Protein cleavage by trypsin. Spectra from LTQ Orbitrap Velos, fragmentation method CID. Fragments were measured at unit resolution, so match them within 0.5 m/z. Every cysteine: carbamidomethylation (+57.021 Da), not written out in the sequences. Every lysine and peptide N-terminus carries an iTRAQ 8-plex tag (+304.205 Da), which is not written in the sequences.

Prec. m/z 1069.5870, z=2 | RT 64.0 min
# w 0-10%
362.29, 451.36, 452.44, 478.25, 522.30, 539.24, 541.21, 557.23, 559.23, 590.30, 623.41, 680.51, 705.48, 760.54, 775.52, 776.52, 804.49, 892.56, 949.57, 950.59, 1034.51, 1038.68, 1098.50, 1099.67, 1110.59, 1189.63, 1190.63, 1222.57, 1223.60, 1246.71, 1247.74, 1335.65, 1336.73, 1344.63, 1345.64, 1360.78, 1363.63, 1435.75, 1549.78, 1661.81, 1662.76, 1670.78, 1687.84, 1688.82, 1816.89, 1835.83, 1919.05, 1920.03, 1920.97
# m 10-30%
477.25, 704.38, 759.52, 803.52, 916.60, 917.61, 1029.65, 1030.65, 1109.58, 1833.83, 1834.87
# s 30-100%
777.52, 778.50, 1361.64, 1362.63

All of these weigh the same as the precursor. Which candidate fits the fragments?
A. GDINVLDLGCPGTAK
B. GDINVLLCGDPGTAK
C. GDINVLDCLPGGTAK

Choice B (GDINVLLCGDPGTAK). In terms of matched b and y ions, the counts are 16 for A, 22 for B and 14 for C.

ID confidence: 99%
Peak annotations: {"y1": 451.36, "y2": 522.30, "y3": 623.41, "y4": 680.51, "y5": 777.52, "y6": 892.56, "y7": 949.57, "y8": 1109.58, "y9": 1222.57, "y10": 1335.65, "y13": 1661.81, "b1": 362.29, "b2": 477.25, "b3": 590.30, "b4": 704.38, "b5": 803.52, "b6": 916.60, "b7": 1029.65, "b8": 1189.63, "b9": 1246.71, "b10": 1361.64, "b14": 1687.84, "y5-18": 759.52, "b10-17": 1344.63, "b14-17": 1670.78, "a5": 775.52, "y1+i": 452.44, "b2+i": 478.25, "b4+i": 705.48, "y5+i": 778.50, "b5+i": 804.49, "b6+i": 917.61, "y7+i": 950.59, "y8+i": 1110.59, "b8+i": 1190.63, "y9+i": 1223.60, "y10+i": 1336.73, "b10-17+i": 1345.64, "b10+i": 1362.63, "y13+i": 1662.76, "b14+i": 1688.82}